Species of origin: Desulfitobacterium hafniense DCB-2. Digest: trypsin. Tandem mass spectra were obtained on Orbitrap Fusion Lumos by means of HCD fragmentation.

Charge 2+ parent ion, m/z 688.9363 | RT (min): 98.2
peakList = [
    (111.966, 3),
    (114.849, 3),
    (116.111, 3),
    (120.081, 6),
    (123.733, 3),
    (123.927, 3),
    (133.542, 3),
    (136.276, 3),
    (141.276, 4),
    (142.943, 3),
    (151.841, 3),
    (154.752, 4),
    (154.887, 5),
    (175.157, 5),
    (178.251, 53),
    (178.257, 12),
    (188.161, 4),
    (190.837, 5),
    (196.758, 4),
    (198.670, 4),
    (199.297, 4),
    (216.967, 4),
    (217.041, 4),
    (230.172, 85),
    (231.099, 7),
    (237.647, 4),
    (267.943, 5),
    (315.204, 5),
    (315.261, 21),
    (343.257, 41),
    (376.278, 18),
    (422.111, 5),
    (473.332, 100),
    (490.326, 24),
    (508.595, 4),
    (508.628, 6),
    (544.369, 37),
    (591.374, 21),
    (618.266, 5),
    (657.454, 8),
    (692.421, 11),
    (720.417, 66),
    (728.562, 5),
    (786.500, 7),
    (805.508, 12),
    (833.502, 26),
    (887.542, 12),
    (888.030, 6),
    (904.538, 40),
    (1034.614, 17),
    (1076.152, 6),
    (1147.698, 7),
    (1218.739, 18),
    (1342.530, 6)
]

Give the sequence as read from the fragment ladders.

The precursor has m/z 688.9363 and charge 2+, which gives a neutral mass of 1375.858 Da.

y series, read from the C-terminus, starting from water plus a proton (19.018):
y1 376.278: +357.260 = K(+229.16)
y2 473.332: +97.054 = P
y3 544.369: +71.037 = A
y4 657.454: +113.085 = L/I
y5 786.500: +129.046 = E
y6 887.542: +101.042 = T
y7 1034.614: +147.072 = F
The gap from the last y ion to the whole peptide (MH+) is 342.25, which corresponds to L/I with the terminal +229.16

We read the b series from the N-terminus, starting from a proton (1.007):
b1 343.257: +342.250 = L/I with the terminal +229.16
b2 490.326: +147.069 = F
b3 591.374: +101.048 = T
b4 720.417: +129.043 = E
b5 833.502: +113.085 = L/I
b6 904.538: +71.036 = A
From: last b ion; to: whole peptide (MH+ - H2O); difference: 454.32 = a gap that may be K(+229.16) + P (this step gives no order)

So the match is (+229.16)-LFTEIAPK(+229.16), and its mass works out to 1375.848 Da. The steps do not tell L from I, so the letters chosen there are not shown by the ladders.

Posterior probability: 0.99
Ions assigned:
mz,ion
120.081,imm. F
230.172,cleaved tag
231.099,internal TE
315.261,a1
343.257,b1
376.278,y1
473.332,y2
490.326,b2
544.369,y3
591.374,b3
657.454,y4
692.421,a4
720.417,b4
786.500,y5
805.508,a5
833.502,b5
887.542,y6
904.538,b6
1034.614,y7